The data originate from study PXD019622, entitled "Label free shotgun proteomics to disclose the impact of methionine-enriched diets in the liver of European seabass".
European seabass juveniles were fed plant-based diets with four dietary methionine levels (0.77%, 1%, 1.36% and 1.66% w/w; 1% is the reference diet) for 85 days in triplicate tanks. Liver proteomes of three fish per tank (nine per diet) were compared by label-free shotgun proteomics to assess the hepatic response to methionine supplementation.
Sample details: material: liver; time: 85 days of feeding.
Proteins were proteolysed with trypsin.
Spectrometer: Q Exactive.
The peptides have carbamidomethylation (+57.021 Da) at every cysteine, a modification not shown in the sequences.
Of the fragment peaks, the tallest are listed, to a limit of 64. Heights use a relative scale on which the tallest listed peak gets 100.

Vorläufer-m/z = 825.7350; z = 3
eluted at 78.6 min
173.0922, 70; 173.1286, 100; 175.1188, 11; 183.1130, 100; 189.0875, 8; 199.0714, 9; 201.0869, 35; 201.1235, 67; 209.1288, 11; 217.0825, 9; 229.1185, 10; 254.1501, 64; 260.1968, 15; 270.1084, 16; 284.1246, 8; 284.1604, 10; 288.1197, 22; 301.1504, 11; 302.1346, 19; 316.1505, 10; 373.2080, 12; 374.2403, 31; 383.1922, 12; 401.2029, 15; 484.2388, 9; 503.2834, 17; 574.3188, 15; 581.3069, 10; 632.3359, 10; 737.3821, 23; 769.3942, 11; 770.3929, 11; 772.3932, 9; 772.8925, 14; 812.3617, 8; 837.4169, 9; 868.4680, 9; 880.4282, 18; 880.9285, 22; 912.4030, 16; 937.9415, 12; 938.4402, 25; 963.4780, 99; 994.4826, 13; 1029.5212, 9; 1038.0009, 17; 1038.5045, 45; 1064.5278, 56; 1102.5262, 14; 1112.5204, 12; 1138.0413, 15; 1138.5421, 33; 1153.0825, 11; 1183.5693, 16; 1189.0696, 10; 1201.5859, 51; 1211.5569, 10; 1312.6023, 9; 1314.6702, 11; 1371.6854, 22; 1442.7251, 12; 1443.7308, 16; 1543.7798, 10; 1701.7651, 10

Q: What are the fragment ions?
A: 173.09 -> int(TA); 173.13 -> a2; 183.11 -> b2-18; 189.09 -> int(ES-28); 199.07 -> int(ES-18); 201.09 -> int(AE); 201.12 -> b2; 217.08 -> int(ES); 229.12 -> int(LD); 254.15 -> b3-18; 260.20 -> y2; 270.11 -> int(AES-18); 284.12 -> int(TAE-18); 288.12 -> int(AES); 302.13 -> int(TAE); 316.15 -> int(SLD); 373.21 -> a4; 374.24 -> y3; 383.19 -> b4-18; 401.20 -> b4; 503.28 -> y4; 574.32 -> y5; 737.38 -> y6; 772.39 -> y14^2; 772.89 -> y14^2 isotope; 880.43 -> y16^2; 880.93 -> y16^2 isotope; 937.94 -> y17^2; 938.44 -> y17^2 isotope; 963.48 -> y8; 994.48 -> y18^2; 1038.00 -> y19^2; 1064.53 -> y9; 1102.53 -> y20^2; 1138.04 -> y21^2; 1138.54 -> y21^2 isotope; 1183.57 -> y10-18; 1201.59 -> y10; 1314.67 -> y11; 1371.69 -> y12; 1442.73 -> y13; 1443.73 -> y13 isotope; 1543.78 -> y14

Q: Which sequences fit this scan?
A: VTAESLDSETAGLHTPEYAENLK [high]